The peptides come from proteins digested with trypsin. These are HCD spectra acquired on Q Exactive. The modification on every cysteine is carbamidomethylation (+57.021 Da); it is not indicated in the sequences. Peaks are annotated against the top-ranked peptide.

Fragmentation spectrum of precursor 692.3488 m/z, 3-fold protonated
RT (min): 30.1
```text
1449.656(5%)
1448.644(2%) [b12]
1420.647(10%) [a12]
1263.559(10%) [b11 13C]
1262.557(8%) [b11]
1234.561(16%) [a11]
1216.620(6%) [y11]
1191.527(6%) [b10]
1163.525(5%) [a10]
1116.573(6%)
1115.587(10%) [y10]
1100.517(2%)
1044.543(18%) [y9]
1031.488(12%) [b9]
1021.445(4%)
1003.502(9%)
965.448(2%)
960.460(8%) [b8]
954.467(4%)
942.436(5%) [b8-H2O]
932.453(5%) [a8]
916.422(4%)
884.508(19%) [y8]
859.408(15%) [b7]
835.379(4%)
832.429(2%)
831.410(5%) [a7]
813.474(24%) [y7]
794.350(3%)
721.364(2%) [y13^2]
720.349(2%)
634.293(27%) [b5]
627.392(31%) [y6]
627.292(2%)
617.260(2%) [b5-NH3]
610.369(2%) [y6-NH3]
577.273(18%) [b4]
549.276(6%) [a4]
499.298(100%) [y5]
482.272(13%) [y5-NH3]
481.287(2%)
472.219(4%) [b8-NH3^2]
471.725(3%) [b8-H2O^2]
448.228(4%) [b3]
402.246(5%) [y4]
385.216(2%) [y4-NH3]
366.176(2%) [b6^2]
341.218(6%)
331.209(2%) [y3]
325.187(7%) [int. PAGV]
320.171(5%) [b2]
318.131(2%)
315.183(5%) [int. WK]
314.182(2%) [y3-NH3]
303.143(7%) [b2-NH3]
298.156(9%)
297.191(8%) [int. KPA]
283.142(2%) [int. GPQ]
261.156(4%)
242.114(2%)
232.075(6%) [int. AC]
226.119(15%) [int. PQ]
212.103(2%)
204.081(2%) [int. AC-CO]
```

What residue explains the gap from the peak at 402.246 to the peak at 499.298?
The peaks are 97.052 apart, matching proline (P) with residue mass 97.053.

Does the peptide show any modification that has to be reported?
No, none to report.

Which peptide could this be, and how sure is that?
YRQEGPQTACAWKPAGVR (confidence 99%)

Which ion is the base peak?
m/z 499.298 corresponds to y5, i.e. the last 5 residues (PAGVR), charge 1+.

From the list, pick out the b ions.
b2, b3, b4, b5, b6, b7, b8, b9, b10, b11 and b12.

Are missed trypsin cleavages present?
Yes, 1: after R2.